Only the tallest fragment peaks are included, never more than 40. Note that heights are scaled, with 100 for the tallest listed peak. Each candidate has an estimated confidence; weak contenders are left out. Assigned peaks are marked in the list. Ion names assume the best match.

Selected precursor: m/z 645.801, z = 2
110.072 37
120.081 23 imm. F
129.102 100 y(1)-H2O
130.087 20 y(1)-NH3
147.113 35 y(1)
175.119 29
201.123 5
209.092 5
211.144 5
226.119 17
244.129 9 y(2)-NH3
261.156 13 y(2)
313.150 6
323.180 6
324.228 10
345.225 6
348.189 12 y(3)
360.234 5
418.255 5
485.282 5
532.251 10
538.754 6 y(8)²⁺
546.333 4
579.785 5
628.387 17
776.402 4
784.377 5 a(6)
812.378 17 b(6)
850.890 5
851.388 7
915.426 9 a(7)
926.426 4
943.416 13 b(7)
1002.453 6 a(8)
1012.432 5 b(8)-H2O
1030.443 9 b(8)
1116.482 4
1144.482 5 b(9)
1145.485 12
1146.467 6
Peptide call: VDRYMFMSNK
Conf.: almost certain
PTMs: none
Calculated mass: 1289.5897 Da
Share of listed intensity explained: 57%
Order not fixed by the main ion series: V1-D2, R3-F6

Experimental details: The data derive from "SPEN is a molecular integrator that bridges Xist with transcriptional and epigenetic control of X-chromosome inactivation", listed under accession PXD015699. The biological material was derived from Mus musculus. Recorded for this sample: material: nuclear extract; extract: GFP-trap immunoprecipitate. Peptides were produced with trypsin as the protease. Mass spectrometer Q Exactive HF-X, fragmentation HCD.